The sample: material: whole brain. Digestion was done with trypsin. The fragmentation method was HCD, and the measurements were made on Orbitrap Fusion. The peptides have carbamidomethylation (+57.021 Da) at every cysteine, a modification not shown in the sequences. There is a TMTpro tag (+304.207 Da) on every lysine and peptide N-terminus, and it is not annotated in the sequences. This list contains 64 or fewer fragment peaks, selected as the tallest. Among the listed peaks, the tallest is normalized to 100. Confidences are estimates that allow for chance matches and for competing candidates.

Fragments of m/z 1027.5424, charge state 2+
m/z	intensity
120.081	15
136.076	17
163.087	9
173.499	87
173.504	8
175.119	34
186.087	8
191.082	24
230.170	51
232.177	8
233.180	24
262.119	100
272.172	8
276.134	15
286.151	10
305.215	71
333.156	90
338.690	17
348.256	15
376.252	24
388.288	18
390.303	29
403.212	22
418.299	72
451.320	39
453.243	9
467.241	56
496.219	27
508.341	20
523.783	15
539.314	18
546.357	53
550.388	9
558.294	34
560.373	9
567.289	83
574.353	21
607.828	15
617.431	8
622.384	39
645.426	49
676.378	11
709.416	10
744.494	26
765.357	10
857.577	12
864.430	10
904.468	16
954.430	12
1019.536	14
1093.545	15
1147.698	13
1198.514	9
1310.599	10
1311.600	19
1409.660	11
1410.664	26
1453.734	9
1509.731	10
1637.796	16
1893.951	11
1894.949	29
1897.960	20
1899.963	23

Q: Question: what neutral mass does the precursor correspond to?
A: 2053.070 Da = 2 × (m/z − 1.00728).

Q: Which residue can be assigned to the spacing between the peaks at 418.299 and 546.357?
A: That is a gap of 128.058, so it matches glutamine (Q) (residue mass 128.059).

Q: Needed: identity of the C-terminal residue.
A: The residue is arginine (R).

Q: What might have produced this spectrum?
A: LQVVLNESNADTYAGR, 0.99

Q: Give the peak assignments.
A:
- immonium Y, 136.076
- y1+, 175.119
- y3-NH3+, 286.151
- tag ion, 305.215
- a1+, 390.303
- b1+, 418.299
- b2+, 546.357
- y5+, 567.289
- a3+, 617.431
- b3+, 645.426
- b4+, 744.494
- b5+, 857.577
- y9+, 954.430
- y12+, 1310.599
- y13+, 1409.660

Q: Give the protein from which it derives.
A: Structural maintenance of chromosomes flexible hinge domain containing 1 (Smchd1, A0A8I6GAU4), residues 878 to 893 (shared; other genes: 1).

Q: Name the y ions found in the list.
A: y1, y5, y9, y12 and y13.